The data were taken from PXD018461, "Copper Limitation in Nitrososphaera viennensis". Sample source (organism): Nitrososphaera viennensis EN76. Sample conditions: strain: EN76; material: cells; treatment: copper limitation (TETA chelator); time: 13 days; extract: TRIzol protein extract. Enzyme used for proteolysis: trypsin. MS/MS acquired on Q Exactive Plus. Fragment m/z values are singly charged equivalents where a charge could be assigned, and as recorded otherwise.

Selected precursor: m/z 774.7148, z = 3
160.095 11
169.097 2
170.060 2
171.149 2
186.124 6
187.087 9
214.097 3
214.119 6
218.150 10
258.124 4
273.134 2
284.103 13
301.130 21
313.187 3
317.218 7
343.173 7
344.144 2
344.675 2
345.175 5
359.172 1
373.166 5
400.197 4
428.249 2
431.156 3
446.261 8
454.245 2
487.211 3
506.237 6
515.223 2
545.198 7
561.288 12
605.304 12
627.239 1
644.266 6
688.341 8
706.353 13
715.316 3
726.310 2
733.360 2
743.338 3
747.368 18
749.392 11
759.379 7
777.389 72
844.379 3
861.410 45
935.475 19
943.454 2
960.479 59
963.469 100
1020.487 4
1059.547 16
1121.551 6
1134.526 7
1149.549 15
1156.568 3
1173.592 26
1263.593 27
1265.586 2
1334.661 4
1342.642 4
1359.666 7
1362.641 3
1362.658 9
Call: RADYVTAWWNVVNWDEVAK (99%)
Modifications: none
Molecular formula: C108H152N28O30
Monoisotopic mass: 2321.1229 Da
Precursor mass error: -0.1 ppm
Intensity explained: 88%
Cleavages seen: 15 of 18
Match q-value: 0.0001
Organism: Nitrososphaera viennensis
Measured neutral mass: 2321.123 Da
Peaks accounted for:
160.095 11 unknown
169.097 2 unknown
170.060 2 unknown
171.149 2 unknown
186.124 6 internal NV-CO
187.087 9 unknown
214.097 3 unknown
214.119 6 internal NV
218.150 10 y2
258.124 4 internal AW
273.134 2 internal WN-CO
284.103 13 unknown
301.130 21 internal WN
313.187 3 internal NVV
317.218 7 y3
343.173 7 b3
344.144 2 internal DEV
344.675 2 b6-H2O^2+
345.175 5 unknown
359.172 1 internal TAW
373.166 5 internal WW
400.197 4 internal WNV
428.249 2 y4-H2O
431.156 3 internal WDE
446.261 8 y4
454.245 2 unknown
487.211 3 internal WWN
506.237 6 b4
515.223 2 internal VNWD
545.198 7 internal NWDE
561.288 12 y5
605.304 12 b5
627.239 1 unknown
644.266 6 unknown
688.341 8 b6-H2O
706.353 13 b6
715.316 3 unknown
726.310 2 unknown
733.360 2 unknown
743.338 3 unknown
747.368 18 y6
749.392 11 a7
759.379 7 b7-H2O
777.389 72 b7
844.379 3 y7-NH3
861.410 45 y7
935.475 19 a8
943.454 2 y8-NH3
960.479 59 y8
963.469 100 b8
1020.487 4 unknown
1059.547 16 y9
1121.551 6 a9
1134.526 7 unknown
1149.549 15 b9
1156.568 3 y10-NH3
1173.592 26 y10
1263.593 27 b10
1265.586 2 unknown
1334.661 4 a11
1342.642 4 y11-NH3
1359.666 7 y11
1362.641 3 unknown
1362.658 9 b11